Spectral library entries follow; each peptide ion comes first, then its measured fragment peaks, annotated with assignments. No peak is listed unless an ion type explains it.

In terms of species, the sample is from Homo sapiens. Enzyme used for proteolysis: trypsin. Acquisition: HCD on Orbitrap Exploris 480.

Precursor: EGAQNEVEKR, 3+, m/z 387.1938
mz 158.092 abund 9 = y1-NH3, mz 159.076 abund 63 = a2, mz 169.060 abund 25 = b2-H2O, mz 175.118 abund 100 = y1, mz 240.098 abund 10 = b3-H2O, mz 257.125 abund 12 = int GAQ, mz 257.160 abund 14 = y4-H2O++, mz 303.214 abund 31 = y2, mz 321.682 abund 16 = y5-H2O++, mz 330.687 abund 10 = y5++
mz 379.194 abund 30 = y6-NH3++, mz 432.256 abund 46 = y3, mz 442.731 abund 15 = y7-H2O++, mz 443.224 abund 98 = y7-NH3++, mz 531.326 abund 27 = y4, mz 774.417 abund 19 = y6, mz 885.440 abund 15 = y7-NH3
Probability correct: 0.99

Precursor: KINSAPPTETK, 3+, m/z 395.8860
mz 116.070 abund 8 = y2-NH3++, mz 129.102 abund 100 = y1-H2O, mz 130.086 abund 32 = y1-NH3, mz 147.112 abund 56 = y1, mz 231.115 abund 13 = y4-NH3++, mz 248.161 abund 22 = y2, mz 336.682 abund 14 = y6++, mz 359.191 abund 7 = y3-H2O, mz 377.203 abund 7 = y3, mz 443.262 abund 21 = b4
mz 460.244 abund 7 = y4-H2O, mz 478.250 abund 10 = y4, mz 486.302 abund 8 = a5, mz 496.291 abund 11 = b5-H2O, mz 497.275 abund 8 = b5-NH3, mz 514.299 abund 20 = b5, mz 557.296 abund 18 = y5-H2O, mz 575.301 abund 48 = y5, mz 672.355 abund 32 = y6
Probability correct: 0.99

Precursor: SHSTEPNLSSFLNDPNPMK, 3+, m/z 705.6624
mz 110.071 abund 23 = imm H, mz 120.080 abund 100 = imm F, mz 129.102 abund 99 = y1-H2O, mz 130.086 abund 56 = y1-NH3, mz 147.112 abund 98 = y1, mz 225.098 abund 29 = b2, mz 375.205 abund 48 = y3, mz 433.700 abund 19 = b8++, mz 524.204 abund 20 = b5-H2O, mz 542.217 abund 55 = b5
mz 586.300 abund 99 = y5, mz 753.314 abund 75 = b7, mz 815.366 abund 35 = y7, mz 928.450 abund 34 = y8, mz 1040.471 abund 16 = b10, mz 1075.523 abund 22 = y9, mz 1144.551 abund 17 = y10-H2O, mz 1162.555 abund 18 = y10
Probability correct: 0.99

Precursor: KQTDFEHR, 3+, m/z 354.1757
mz 110.071 abund 20 = imm H, mz 112.087 abund 7 = imm R-NH3, mz 120.080 abund 100 = b2-H2O++, mz 156.592 abund 15 = y2++, mz 158.092 abund 6 = y1-NH3, mz 175.118 abund 62 = y1, mz 212.106 abund 9 = y3-H2O++, mz 235.108 abund 7 = y5+++, mz 240.133 abund 9 = b2-NH3, mz 249.097 abund 5 = int EH-H2O
mz 267.109 abund 5 = int EH, mz 294.166 abund 5 = y2-H2O, mz 294.647 abund 11 = y4++, mz 312.176 abund 70 = y2, mz 341.182 abund 4 = b3-NH3, mz 348.501 abund 5 = prec-NH3+++, mz 423.207 abund 15 = y3-H2O, mz 441.219 abund 32 = y3, mz 456.206 abund 13 = b4-NH3, mz 457.708 abund 13 = y7-H2O++
mz 458.203 abund 20 = y7-NH3++, mz 473.234 abund 13 = b4, mz 588.287 abund 22 = y4, mz 703.313 abund 15 = y5, mz 804.364 abund 5 = y6
Probability correct: 0.99